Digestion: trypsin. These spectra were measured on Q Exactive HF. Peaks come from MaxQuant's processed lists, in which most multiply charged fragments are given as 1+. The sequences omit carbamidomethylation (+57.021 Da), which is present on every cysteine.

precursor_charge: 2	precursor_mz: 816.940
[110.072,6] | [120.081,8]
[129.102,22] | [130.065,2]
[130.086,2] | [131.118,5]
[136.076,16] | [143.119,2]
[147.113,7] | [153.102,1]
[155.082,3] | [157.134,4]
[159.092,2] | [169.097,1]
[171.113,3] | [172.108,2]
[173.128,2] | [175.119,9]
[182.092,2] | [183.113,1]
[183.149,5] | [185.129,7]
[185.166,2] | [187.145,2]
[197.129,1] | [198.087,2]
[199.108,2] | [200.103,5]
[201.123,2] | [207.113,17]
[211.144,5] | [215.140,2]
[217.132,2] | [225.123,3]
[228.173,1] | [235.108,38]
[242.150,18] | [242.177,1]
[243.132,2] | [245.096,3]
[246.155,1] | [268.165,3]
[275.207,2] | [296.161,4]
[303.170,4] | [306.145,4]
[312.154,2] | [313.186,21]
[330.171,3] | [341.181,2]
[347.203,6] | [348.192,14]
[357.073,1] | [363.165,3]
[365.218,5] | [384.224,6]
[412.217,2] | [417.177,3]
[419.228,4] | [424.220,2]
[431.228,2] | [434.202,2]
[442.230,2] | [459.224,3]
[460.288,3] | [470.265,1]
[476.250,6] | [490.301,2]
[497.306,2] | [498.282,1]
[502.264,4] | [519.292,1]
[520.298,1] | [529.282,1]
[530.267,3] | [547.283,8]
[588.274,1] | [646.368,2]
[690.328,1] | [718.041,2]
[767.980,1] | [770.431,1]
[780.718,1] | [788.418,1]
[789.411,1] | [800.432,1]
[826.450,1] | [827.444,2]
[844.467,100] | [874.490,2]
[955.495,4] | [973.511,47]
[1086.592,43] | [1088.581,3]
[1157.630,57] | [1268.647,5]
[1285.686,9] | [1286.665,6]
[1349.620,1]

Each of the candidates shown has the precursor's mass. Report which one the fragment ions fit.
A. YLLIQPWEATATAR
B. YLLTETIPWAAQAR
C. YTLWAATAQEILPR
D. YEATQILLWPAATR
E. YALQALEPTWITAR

The answer is E.

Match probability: 0.99
Fragment annotation: immonium Y 136.076, int. AL-CO 157.134, immonium W 159.092, int. PT-CO 171.113, int. QA-CO 172.108, y1 175.119, int. AL 185.129, int. IT-CO 187.145, int. IT-H2O 197.129, int. PT 199.108, int. QA 200.103, a2 207.113, int. IT 215.140, int. LE-H2O 225.123, b2 235.108, int. LQ 242.150, int. LE 243.132, y2 246.155, int. ALQ 313.186, y3 347.203, b3 348.192, int. ALQA 384.224, int. QALE 442.230, b4-NH3 459.224, y4 460.288, b4 476.250, int. TWIT 502.264, a5 519.292, b5-H2O 529.282, b5 547.283, y5 646.368, b7 789.411, y7-H2O 826.450, y7-NH3 827.444, y7 844.467, y8-H2O 955.495, y8 973.511, y9 1086.592, y10 1157.630, y11 1285.686, b11 1286.665